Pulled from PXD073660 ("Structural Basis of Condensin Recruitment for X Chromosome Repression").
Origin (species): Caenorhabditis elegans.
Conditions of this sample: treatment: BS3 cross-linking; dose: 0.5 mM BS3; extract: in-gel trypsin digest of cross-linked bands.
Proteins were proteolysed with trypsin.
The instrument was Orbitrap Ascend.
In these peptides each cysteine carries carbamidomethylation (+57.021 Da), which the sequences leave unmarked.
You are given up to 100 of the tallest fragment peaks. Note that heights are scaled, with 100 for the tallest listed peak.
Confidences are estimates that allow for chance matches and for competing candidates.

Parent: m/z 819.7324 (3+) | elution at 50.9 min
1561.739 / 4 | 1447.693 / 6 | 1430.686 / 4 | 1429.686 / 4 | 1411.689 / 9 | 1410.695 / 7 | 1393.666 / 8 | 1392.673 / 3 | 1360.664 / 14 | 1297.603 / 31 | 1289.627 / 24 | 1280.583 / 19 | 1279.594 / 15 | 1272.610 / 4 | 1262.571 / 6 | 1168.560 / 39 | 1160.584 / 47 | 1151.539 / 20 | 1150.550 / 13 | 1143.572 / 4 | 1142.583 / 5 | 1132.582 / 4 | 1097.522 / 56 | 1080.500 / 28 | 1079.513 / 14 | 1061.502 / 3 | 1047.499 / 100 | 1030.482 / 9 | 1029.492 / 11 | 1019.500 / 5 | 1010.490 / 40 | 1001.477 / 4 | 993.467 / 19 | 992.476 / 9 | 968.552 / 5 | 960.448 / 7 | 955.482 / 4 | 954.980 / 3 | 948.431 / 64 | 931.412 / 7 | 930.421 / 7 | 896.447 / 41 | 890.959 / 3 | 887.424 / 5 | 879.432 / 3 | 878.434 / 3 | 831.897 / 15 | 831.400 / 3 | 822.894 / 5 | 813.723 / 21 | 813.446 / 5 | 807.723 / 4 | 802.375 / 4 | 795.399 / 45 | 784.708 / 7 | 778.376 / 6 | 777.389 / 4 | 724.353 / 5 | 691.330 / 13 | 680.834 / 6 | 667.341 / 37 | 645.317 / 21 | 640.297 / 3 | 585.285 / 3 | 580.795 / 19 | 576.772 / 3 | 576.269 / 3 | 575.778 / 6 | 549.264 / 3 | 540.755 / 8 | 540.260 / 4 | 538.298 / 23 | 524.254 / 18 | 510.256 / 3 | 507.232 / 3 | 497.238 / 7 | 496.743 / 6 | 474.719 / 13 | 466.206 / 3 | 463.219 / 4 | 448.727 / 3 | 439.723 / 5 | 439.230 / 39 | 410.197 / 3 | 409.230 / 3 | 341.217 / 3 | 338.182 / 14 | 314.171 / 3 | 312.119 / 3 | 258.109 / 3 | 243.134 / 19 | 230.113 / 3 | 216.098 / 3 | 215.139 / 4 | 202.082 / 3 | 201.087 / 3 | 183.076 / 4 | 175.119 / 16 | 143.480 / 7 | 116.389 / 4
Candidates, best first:
1. [+42.0106]-KYELDQEVIEASNTQEVTYR: weak
Ions assigned: 1047.499: b8, 948.431: b7, 1097.522: y9, 1160.584: b9, 795.399: y6, 896.447: y7, 1010.490: y8, 439.230: y3, 1168.560: y10, 667.341: y5, 1297.603: y11, 1080.500: y9-NH3, 1289.627: b10, 538.298: y4, 645.317: b10++, 813.723: parent-H2O+++, 1151.539: y10-NH3, 1280.583: y11-NH3, 243.134: EL internal, 580.795: b9++, 993.467: y8-NH3, 524.254: b8++, 175.119: y1, 831.897: b14++, 1279.594: y11-H2O, 1079.513: y9-H2O, 1360.664: b11, 338.182: y2, 474.719: b7++, 1150.550: y10-H2O, 691.330: b5, 1029.492: b8-H2O, 1030.482: b8-NH3, 992.476: y8-H2O, 1411.689: y12 isotope, 540.755: y9-NH3++, 1393.666: y12-NH3, 960.448: b16++, 497.238: y8-NH3++, 1410.695: y12, 931.412: b7-NH3, 930.421: b7-H2O, 680.834: b11++, 1447.693: b12, 778.376: y6-NH3, 496.743: y8-H2O++, 575.778: y10-H2O++, 724.353: b12++, 822.894: b14-H2O++, 1142.583: b9-H2O, 439.723: y7-H2O++, 1019.500: a8, 540.260: y9-H2O++, 1430.686: b12-H2O isotope, 463.219: b3, 777.389: y6-H2O, 215.139: EL-CO internal, 1561.739: b13, 183.076: EA-H2O internal, 1429.686: b12-H2O, 1132.582: a9, 1272.610: b10-NH3, 1001.477: b17-NH3++, 576.772: y10-NH3++ isotope, 448.727: y7++, 202.082: SN internal, 576.269: y10-NH3++, 640.297: y11-H2O++, 1392.673: y12-H2O, 258.109: QE internal, 230.113: TQ internal, 216.098: NT internal, 879.432: y7-H2O isotope, 549.264: y9++, 314.171: IEA internal, 201.087: EA internal, 410.197: b6++, 878.434: y7-H2O, 466.206: b7-NH3++